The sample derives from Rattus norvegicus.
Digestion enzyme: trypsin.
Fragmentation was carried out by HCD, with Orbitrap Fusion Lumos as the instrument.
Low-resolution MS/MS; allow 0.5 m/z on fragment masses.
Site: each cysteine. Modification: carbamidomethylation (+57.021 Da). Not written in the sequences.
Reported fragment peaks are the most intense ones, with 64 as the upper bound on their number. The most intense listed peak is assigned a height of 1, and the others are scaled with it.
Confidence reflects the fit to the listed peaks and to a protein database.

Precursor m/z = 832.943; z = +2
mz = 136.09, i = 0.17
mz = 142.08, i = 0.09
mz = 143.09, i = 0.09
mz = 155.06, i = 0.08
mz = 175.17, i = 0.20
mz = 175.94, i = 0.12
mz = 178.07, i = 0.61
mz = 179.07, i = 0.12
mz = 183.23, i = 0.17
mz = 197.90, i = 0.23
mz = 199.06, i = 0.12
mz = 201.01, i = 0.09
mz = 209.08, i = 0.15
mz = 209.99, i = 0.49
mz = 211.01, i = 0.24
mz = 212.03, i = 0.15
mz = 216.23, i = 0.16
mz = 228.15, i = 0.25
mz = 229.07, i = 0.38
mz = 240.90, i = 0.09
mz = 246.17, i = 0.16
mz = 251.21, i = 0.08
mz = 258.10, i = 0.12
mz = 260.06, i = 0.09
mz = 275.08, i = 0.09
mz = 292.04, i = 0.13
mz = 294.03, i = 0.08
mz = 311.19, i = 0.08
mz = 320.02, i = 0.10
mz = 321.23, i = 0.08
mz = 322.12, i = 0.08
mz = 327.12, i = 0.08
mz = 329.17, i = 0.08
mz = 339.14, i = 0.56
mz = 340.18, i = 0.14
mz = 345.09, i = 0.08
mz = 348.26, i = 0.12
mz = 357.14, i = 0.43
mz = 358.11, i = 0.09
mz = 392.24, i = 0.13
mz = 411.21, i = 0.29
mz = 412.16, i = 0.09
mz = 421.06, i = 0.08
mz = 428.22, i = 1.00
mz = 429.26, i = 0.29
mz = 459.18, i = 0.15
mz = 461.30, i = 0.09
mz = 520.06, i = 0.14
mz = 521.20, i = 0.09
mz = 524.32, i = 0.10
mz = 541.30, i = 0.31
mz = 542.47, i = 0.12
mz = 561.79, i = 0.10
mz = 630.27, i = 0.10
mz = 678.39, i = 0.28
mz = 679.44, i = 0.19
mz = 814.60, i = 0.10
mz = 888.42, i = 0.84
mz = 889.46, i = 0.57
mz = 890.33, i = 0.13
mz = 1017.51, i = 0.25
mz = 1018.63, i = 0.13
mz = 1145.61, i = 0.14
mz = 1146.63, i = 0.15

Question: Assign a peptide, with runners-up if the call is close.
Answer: (fo)-LSQYQEPIHLPGVR
Confidence: fairly confident
Close rivals: -

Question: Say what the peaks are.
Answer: 136.09: imm. Y | 142.08: b1 | 175.17: y1 | 201.01: a2 | 229.07: b2 | 329.17: a3 | 339.14: b3-H2O | 357.14: b3 | 358.11: b3 iso1 | 411.21: y4-NH3 | 412.16: y4-NH3 iso1 | 428.22: y4 | 429.26: y4 iso1 | 520.06: b4 | 524.32: y5-NH3 | 541.30: y5 | 542.47: y5 iso1 | 630.27: b5-H2O | 678.39: y6 | 888.42: y8 | 889.46: y8 iso1 | 1017.51: y9 | 1018.63: y9 iso1 | 1145.61: y10

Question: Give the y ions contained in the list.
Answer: y1, y4, y5, y6, y8, y9 and y10.

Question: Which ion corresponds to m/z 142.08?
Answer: m/z 142.08 is assigned as b1, that is, the first residue (L), charge 1+.

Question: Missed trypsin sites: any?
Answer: No missed sites.

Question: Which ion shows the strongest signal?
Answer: m/z 428.22: y4, the last 4 residues (PGVR), charge 1+.